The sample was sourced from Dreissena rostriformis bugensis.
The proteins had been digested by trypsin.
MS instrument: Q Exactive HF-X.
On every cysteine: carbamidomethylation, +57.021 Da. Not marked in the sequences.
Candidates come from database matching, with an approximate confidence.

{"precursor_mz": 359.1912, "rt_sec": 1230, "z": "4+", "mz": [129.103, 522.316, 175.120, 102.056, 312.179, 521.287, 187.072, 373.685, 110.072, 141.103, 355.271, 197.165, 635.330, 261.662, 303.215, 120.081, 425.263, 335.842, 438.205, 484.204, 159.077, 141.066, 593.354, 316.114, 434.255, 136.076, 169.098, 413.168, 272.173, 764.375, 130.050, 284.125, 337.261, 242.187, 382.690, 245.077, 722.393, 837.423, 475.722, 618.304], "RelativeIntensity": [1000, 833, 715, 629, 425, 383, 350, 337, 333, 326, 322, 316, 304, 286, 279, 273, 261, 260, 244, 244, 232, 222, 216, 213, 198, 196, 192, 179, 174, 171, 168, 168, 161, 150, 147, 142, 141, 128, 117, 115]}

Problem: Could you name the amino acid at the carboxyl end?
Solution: Arginine [R].

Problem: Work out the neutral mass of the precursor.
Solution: 1432.736 Da. Working: subtract the proton mass 1.00728 from the m/z, then multiply by 4.

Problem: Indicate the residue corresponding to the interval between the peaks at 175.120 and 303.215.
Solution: The gap equals 128.095 and corresponds to lysine (K), which has a residue mass of 128.095.

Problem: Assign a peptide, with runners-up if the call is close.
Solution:
* KLLEGEENSMKR	99%

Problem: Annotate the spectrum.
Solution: 102.056 E immonium; 175.120 y(1); 242.187 b(2); 303.215 y(2); 316.114 int(EGE); 337.261 b(3)-H2O; 355.271 b(3); 373.685 y(6)-H2O^2+; 382.690 y(6)^2+; 434.255 y(3); 438.205 y(7)-H2O^2+; 475.722 y(8)^2+; 521.287 y(4); 618.304 y(5)-NH3; 635.330 y(5); 764.375 y(6)
Looks chimeric with: APADEAPIHR (3+), giving 169.098 b(2); 312.179 y(2); 425.263 y(3); 484.204 b(5); 522.316 y(4); 593.354 y(5); 722.393 y(6); 837.423 y(7)